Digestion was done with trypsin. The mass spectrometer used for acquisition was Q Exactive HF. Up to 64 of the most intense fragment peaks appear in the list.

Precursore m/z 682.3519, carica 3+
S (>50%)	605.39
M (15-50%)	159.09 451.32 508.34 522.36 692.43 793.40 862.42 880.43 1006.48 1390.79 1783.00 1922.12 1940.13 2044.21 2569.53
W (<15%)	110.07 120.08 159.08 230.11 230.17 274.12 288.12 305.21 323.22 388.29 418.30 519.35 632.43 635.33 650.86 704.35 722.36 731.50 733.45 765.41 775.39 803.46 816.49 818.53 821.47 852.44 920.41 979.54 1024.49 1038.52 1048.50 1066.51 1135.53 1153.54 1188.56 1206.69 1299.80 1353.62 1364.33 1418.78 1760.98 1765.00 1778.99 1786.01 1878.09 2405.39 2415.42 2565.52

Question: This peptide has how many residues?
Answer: It has 15 residues.

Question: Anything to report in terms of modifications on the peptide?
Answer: Yes. Modification(s): a TMTpro tag on the N-terminus and a TMTpro tag on K15.

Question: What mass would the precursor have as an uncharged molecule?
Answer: It is 2044.034 Da, since (m/z − 1.00728) × 3 gives that value.

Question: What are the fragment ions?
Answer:
* 605.39 = y3
* 880.43 = b7
* 159.09 = W immonium
* 862.42 = b7-18
* 692.43 = y4
* 793.40 = b6
* 508.34 = y2
* 451.32 = y1
* 1048.50 = b8-18
* 722.36 = b5
* 775.39 = b6-18
* 635.33 = b4
* 821.47 = y5
* 704.35 = b5-18
* 1153.54 = b9
* 1066.51 = b8
* 1135.53 = b9-18
* 305.21 = cleaved tag
* 979.54 = y7
* 1038.52 = a8
* 159.08 = internal-SA
* 288.12 = internal-ESA
* 803.46 = y5-18
* 1353.62 = b11
* 852.44 = a7
* 274.12 = internal-SW
* 765.41 = a6

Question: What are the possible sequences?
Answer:
1. (+304.21)-GSGESASWSAESPGK(+304.21) (99%)

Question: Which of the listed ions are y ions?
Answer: y1, y2, y3, y4, y5 and y7.

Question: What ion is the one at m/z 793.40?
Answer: m/z 793.40: b6, the first 6 residues (GSGESA), charge 1+.